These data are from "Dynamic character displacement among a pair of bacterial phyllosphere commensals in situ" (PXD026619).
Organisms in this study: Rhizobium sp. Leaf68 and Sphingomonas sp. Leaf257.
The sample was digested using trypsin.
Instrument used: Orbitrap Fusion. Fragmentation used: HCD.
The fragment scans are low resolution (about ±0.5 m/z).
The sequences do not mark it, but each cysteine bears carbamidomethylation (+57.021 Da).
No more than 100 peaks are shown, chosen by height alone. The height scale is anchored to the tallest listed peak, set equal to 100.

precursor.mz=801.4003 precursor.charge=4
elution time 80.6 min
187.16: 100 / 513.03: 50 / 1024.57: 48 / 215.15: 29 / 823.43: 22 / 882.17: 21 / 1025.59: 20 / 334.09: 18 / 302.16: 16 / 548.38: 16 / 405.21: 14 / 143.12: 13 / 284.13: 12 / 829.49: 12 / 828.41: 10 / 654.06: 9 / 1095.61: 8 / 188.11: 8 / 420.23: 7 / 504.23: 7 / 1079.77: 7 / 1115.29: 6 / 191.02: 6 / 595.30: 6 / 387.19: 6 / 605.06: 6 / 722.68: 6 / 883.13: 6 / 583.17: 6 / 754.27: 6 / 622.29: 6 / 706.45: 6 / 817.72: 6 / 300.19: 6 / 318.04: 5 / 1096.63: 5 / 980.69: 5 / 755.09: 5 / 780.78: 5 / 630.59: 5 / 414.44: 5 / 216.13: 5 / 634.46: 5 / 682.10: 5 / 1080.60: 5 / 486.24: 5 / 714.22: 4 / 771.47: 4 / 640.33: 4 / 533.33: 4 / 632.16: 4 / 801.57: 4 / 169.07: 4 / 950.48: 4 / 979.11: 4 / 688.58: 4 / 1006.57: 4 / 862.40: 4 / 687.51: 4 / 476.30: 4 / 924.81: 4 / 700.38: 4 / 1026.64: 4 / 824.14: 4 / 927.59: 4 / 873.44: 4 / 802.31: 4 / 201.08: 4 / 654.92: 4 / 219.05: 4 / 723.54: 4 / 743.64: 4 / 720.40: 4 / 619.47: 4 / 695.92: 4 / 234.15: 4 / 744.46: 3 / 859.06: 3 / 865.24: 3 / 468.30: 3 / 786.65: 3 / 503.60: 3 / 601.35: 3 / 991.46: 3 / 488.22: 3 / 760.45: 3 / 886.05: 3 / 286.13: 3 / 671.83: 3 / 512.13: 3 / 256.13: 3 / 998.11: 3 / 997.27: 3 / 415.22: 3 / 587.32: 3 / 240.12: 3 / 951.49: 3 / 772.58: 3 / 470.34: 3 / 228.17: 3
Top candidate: TLSMDAVQQANSGHPGTPMALAPVGHTIWSK
Confidence: very strong
PTMs: none | Chemical formula: C139H220N40O43S2 | Monoisotopic mass: 3201.5699 Da | Precursor error: +0.7 ppm | Bonds covered: 13 of 30 | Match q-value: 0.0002 | Stretches of unproven order: T1-L2, M4-G13, P15-L21, S30-K31
Identified fragments: 187.16 = a(2), 215.15 = b(2), 234.15 = y(2), 284.13 = b(3)-H2O, 302.16 = b(3), 405.21 = a(4), 420.23 = y(3), 513.03 = y(9)++, 533.33 = y(4), 548.38 = y(10)++ or b(5), 634.46 = y(5), 700.38 = b(7)-H2O, 771.47 = y(6), 823.43 = y(24)-H2O+++ or y(24)-NH3+++, 828.41 = y(7), 829.49 = y(24)+++ or b(8)-NH3, 882.17 = y(17)++, 927.59 = y(8), 950.48 = y(18)++, 1006.57 = y(9)-H2O, 1024.57 = y(9), 1025.59 = y(9) isotope, 1095.61 = y(10), 1096.63 = y(10) isotope